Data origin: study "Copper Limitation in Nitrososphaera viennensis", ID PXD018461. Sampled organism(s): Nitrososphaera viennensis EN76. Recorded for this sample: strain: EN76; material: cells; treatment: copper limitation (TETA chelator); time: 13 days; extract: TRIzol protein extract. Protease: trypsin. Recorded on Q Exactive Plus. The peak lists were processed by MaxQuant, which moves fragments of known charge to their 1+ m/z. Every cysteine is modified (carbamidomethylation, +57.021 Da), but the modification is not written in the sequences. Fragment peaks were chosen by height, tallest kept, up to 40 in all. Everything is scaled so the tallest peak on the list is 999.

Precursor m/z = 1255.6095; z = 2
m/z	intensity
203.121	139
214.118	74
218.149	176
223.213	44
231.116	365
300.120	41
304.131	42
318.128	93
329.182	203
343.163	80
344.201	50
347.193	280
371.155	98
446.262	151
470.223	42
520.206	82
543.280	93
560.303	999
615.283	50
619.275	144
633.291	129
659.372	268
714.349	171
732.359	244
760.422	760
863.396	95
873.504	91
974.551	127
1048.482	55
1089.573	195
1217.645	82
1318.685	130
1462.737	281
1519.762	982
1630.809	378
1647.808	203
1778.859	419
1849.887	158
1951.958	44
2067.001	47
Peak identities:
ion	m/z
a2	203.121
internal VN	214.118
y2	218.149
b2	231.116
internal TDT-H2O	300.120
internal TAM	304.131
internal TDT	318.128
y3-H2O	329.182
internal NVE	343.163
b3	344.201
y3	347.193
y4	446.262
y5-NH3	543.280
y5	560.303
y6	659.372
b7-H2O	714.349
b7	732.359
y7	760.422
b8	863.396
y8	873.504
y9	974.551
b10	1048.482
y10	1089.573
y11	1217.645
y12	1318.685
y14	1462.737
y15	1519.762
y16	1647.808
y17	1778.859
y18	1849.887
Proposed peptides:
1. VMITDTAMQGGSTQDTITVNVEAK | firm
Calculated mass: 2509.2040 Da; Share of listed intensity explained: 87%; From protein: Uncharacterized protein (NVIE_016740, A0A060HS03); Location: 64-87; Protein's organism: Nitrososphaera viennensis; Observed mass: 2509.204 Da; Order not shown by the fragments: V1-M2, T4-T6, G11-S12, A23-K24